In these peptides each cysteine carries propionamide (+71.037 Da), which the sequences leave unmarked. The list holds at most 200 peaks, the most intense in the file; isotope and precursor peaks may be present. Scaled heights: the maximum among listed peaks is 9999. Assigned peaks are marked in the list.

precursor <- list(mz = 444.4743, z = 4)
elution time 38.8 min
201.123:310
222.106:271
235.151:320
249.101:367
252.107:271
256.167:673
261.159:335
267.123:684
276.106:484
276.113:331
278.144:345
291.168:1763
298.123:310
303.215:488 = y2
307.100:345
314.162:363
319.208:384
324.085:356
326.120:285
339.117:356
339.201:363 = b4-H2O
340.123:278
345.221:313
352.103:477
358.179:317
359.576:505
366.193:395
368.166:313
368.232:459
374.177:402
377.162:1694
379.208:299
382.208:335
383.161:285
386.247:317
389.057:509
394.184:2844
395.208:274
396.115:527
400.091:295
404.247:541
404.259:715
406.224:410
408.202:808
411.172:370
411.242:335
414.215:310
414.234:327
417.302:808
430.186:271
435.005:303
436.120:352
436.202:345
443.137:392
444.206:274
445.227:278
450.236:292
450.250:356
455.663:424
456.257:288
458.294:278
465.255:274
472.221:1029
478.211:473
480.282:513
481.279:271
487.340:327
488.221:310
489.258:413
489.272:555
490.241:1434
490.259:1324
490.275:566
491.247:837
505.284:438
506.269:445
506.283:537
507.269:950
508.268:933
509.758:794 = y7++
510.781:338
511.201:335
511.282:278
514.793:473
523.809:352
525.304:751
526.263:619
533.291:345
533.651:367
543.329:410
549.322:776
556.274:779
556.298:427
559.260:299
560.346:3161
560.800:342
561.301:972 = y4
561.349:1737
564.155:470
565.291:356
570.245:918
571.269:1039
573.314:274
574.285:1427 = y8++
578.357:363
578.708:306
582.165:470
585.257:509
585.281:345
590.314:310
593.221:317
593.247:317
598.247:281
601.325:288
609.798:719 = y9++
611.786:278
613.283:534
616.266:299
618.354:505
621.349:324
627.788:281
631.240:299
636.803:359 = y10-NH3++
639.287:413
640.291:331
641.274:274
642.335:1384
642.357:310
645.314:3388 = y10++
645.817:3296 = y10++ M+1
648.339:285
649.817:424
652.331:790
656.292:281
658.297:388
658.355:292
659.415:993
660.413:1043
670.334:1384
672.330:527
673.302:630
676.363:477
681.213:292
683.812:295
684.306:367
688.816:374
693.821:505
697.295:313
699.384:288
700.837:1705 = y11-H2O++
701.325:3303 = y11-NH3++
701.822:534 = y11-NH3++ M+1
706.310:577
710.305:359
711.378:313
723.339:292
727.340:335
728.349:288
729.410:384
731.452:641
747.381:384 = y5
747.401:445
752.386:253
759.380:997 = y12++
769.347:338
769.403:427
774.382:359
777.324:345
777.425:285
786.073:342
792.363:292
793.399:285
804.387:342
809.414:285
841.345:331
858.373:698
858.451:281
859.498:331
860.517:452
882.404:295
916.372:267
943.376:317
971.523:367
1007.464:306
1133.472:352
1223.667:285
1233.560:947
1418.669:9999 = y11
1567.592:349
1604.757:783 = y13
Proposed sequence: AVSVEAAERDWEEKR
Chance of being right: 99%
PTMs: none
Elemental formula: C75H119N23O27
Error: +2.0 ppm
Share of listed intensity explained: 26%
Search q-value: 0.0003
Neutral mass: 1773.868 Da
Stretches of unproven order: A1-V2, R9-D10, K14-R15

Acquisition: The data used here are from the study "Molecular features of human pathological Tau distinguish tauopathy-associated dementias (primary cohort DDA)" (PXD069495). Sampled organism(s): Homo sapiens. The sample: material: cerebral cortex; clinical group: Alzheimer disease; extract: sarkosyl-insoluble fraction. The protease used was trypsin. The peptides were measured on timsTOF Pro.